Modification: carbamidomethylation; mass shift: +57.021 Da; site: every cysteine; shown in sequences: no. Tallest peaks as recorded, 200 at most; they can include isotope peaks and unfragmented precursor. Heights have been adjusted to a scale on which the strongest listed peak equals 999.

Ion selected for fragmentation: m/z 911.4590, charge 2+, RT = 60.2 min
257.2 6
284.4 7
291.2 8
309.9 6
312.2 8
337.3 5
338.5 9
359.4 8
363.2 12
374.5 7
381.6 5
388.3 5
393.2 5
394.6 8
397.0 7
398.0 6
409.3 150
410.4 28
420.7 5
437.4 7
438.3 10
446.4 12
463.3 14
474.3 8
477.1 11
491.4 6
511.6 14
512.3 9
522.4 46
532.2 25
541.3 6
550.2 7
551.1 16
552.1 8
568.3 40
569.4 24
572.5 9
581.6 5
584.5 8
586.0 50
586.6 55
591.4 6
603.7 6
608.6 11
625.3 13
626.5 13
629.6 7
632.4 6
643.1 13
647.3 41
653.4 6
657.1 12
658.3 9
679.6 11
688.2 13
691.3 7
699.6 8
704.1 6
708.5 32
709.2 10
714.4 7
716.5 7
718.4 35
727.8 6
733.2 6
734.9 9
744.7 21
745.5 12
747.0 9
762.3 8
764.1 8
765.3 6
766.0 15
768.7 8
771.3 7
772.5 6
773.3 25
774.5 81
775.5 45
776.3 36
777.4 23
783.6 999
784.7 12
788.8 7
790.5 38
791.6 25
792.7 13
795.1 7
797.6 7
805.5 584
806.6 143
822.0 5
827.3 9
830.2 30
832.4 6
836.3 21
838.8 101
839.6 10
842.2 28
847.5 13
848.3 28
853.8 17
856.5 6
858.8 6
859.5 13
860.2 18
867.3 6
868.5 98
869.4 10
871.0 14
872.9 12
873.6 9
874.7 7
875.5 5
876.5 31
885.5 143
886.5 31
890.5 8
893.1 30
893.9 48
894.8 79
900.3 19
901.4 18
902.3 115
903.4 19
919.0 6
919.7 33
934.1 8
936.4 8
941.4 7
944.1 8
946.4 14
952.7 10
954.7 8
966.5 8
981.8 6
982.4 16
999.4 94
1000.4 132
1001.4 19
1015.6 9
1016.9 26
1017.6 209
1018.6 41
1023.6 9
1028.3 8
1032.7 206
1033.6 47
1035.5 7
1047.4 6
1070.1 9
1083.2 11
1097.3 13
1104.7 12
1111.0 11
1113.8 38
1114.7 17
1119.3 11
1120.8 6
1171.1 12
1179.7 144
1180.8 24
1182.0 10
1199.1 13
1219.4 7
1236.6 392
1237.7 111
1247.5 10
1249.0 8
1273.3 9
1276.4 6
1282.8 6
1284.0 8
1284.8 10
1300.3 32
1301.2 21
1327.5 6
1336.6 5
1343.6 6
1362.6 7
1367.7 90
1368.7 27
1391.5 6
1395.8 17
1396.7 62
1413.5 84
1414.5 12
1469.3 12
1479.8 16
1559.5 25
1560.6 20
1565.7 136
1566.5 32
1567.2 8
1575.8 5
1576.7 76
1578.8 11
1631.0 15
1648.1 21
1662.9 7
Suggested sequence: AGQPTMGFLNPWLYAR
Estimated confidence: high, 99%
Other possibilities: n/a
Molecular formula: C85H124N22O21S | Calculated monoisotopic mass: 1820.9032 Da | Share of listed intensity explained: 64% | Bonds covered: 11 of 15 | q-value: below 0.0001 | Measured neutral mass: 1820.903 Da | Residues whose order the peaks leave open: A1-Q3, P4-T5, A15-R16
Explained peaks:
  783.6 y13++
  805.5 y6+
  1236.6 y10+
  1017.6 b10+
  1032.7 y8+
  409.3 y3+
  1179.7 y9+
  806.6 y6+ iso1
  885.5 b9-H2O+
  1565.7 y13+
  1000.4 b10-NH3+
  1237.7 y10+ iso1
  999.4 b10-H2O+
  1367.7 y11+
  1413.5 b13+
  774.5 y13-H2O++
  1576.7 b14+
  1396.7 b13-NH3+
  1033.6 y8+ iso1
  522.4 y4+
  1018.6 b10+ iso1
  568.3 b6-H2O+
  790.5 b8+
  919.7 y7+
  708.5 y5+
  1566.5 y13+ iso1
  410.4 y3+ iso1
  1368.7 y11+ iso1
  791.6 b8+ iso1
  773.3 b8-NH3+
  1180.8 y9+ iso1
  1001.4 b10-NH3+ iso1
  1414.5 b13+ iso1

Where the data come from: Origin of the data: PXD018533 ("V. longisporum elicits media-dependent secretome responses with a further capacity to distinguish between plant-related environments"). The sample is from Verticillium longisporum. The sample: strain: Vl43; material: culture supernatant (exoproteome); medium: simulated xylem medium; time: 4 days in test medium after 4 days pre-culture. Cleaved with trypsin. These are CID spectra acquired on LTQ Orbitrap Velos. Fragments were measured at unit resolution, so match them within 0.5 m/z.